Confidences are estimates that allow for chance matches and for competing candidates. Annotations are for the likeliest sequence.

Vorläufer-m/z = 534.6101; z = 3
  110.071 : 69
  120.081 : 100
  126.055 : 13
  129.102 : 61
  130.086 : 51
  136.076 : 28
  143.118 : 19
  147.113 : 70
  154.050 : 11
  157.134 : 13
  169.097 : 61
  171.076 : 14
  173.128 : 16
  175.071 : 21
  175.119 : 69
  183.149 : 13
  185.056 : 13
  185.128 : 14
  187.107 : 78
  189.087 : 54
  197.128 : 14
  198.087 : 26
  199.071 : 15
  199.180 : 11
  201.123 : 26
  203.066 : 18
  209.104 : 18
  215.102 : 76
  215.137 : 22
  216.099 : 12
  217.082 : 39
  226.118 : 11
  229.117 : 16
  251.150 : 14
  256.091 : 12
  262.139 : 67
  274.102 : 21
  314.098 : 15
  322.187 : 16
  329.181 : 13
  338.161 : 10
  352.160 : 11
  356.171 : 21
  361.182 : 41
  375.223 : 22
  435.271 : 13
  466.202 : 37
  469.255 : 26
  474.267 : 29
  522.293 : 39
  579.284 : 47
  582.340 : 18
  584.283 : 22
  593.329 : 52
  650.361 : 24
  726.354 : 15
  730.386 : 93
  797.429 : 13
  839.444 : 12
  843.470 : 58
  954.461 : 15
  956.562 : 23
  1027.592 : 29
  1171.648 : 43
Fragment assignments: 147.113 is y1 | 262.139 is y2 | 375.223 is y3 | 522.293 is y4 | 593.329 is y5 | 730.386 is y6 | 843.470 is y7 | 956.562 is y8 | 1027.592 is y9 | 1171.648 is y11 | 215.102 is b2 | 129.102 is y1-H2O | 130.086 is y1-NH3 | 187.107 is a2 | 157.134 is int AL-CO | 175.071 is int DS-CO | 185.056 is int DS-H2O | 185.128 is int AL | 189.087 is int SE-CO | 198.087 is int GSA-H2O | 199.071 is int SE-H2O | 201.123 is int ID-CO | 203.066 is int DS | 209.104 is int HA | 216.099 is int GSA | 217.082 is int SE | 229.117 is int ID | 251.150 is int LH | 256.091 is int SEG-H2O | 274.102 is int SEG | 322.187 is int LHA | 329.181 is int GSAL | 356.171 is int HAF | 435.271 is int ALLH | 469.255 is int LHAF | 110.071 is imm(H) | 120.081 is imm(F)
Proposed peptide: VDSEGSALLHAFIDK (prob. 0.99)
Theoretical neutral mass: 1600.8097 Da
Precursor error: -0.8 ppm
Matched intensity: 69%
Observed mass: 1600.808 Da

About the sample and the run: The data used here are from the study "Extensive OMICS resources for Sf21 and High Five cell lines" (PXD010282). Species listed for the study: Spodoptera frugiperda and Trichoplusia ni. Recorded for this sample: strain: Sf21; material: cells; extract: tryptic peptides, high pH reversed-phase prefractionated; method: MaxQuant Andromeda peak list, HCD FTMS. Proteins were subjected to digestion with trypsin. These are deconvoluted peaks, so an ion of higher charge, the precursor included, can appear at its 1+ m/z.